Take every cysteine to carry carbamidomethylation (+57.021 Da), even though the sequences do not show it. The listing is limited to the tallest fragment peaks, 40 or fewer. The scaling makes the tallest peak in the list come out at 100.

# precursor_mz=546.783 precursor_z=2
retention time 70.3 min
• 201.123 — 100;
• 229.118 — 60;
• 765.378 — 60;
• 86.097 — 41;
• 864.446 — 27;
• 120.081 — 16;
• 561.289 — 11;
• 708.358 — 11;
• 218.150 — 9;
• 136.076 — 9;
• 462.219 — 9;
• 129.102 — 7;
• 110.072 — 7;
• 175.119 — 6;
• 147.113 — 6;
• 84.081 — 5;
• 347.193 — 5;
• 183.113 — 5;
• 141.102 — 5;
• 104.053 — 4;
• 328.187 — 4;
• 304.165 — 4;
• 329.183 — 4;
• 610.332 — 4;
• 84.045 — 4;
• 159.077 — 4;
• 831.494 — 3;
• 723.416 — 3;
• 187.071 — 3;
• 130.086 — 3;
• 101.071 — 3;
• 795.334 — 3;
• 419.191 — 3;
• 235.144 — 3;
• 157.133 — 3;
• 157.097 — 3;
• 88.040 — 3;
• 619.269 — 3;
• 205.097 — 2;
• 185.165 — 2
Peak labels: 84.045 = imm E-H2O; 84.081 = imm K-NH3; 86.097 = imm L/I; 88.040 = a1; 120.081 = imm F; 129.102 = y1-H2O; 130.086 = y1-NH3; 147.113 = y1; 157.097 = internal VG; 201.123 = a2; 205.097 = internal GF; 218.150 = y2; 229.118 = b2; 304.165 = internal VGF; 328.187 = b3; 329.183 = y3-H2O; 347.193 = y3; 419.191 = internal GFVD; 462.219 = y4; 561.289 = y5; 708.358 = y6; 765.378 = y7; 864.446 = y8
Best match: DLVGFVDEAK
Confidence: confident, 99%
PTMs: none; Theoretical neutral mass: 1091.5499 Da; Bonds covered: 8 of 9; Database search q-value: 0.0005; Observed mass: 1091.551 Da

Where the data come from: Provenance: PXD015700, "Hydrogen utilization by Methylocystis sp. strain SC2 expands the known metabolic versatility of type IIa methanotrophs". Source species: Methylocystis hydrogenophila. Recorded for this sample: strain: SC2; material: cells. Proteolysis: trypsin. Instrument used: Q Exactive.